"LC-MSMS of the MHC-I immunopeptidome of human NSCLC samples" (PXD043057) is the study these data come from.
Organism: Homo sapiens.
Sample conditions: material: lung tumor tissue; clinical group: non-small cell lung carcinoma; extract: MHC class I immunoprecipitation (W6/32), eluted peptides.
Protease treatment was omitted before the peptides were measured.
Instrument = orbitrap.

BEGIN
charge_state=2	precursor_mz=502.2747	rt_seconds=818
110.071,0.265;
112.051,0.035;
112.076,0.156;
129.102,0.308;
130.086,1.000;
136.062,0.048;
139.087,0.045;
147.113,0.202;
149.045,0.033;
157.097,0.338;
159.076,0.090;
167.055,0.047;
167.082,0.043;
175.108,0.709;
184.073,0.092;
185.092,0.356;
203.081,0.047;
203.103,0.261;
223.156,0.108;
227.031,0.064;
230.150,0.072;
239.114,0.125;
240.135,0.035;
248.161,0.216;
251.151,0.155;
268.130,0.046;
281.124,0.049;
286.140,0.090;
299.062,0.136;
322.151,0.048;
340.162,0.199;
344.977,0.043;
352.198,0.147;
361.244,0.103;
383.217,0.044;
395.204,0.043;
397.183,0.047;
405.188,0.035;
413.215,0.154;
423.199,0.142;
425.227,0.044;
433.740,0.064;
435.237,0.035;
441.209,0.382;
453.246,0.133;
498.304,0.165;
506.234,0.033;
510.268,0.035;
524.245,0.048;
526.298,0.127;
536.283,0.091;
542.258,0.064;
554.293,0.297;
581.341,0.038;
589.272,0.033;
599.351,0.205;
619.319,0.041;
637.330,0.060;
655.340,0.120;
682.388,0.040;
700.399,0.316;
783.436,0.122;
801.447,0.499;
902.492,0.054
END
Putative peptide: TTTTTHITK (0.99)
Modified residues: none
Theoretical neutral mass: 1002.5346 Da
Precursor mass error: +0.3 ppm
Explained intensity: 69%
Backbone bonds with an ion: 8 of 8
Stretches of unproven order: none
Ion assignments:
mz,ion
110.071,Imm-H
129.102,y1-H2O
130.086,y1-NH3
147.113,y1
175.108,a2
185.092,b2-H2O
203.103,b2
223.156,internal HI-CO
230.150,y2-H2O
239.114,internal TH
248.161,y2
251.151,internal HI
286.140,b3-H2O
322.151,internal TTH-H2O
340.162,internal TTH
352.198,internal THI
361.244,y3
441.209,internal TTTH
453.246,internal TTHI
498.304,y4
581.341,y5-H2O
599.351,y5
682.388,y6-H2O
700.399,y6
783.436,y7-H2O
801.447,y7
902.492,y8